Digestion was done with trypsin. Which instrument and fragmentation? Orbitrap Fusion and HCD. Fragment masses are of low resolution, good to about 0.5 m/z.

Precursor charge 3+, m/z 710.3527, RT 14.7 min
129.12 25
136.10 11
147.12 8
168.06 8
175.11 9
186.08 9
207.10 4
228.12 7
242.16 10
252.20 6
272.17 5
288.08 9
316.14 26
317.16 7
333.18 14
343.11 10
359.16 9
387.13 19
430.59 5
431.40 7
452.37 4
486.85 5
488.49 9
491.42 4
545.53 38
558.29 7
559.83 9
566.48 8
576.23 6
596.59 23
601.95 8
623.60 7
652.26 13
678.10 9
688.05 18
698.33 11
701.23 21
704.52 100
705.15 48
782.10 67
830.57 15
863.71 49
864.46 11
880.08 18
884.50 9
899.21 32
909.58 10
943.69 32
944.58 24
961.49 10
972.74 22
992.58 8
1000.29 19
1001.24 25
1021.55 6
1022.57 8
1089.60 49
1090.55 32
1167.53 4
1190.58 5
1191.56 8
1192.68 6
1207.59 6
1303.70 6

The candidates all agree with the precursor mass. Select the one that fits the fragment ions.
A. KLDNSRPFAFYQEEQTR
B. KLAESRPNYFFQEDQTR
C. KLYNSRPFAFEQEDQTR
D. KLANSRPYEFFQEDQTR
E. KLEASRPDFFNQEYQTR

E, which is KLEASRPDFFNQEYQTR.

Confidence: 99%
Assigned peaks: 136.10 (imm. Y); 175.11 (y1); 186.08 (b3(2+)); 242.16 (b2); 387.13 (y3-17); 576.23 (b14(3+)); 596.59 (b10(2+)); 704.52 (precursor-18(3+)); 782.10 (b13(2+)); 863.71 (b14(2+)); 880.08 (y14(2+)); 1001.24 (y16(2+)); 1191.56 (b10); 1192.68 (b10 iso1)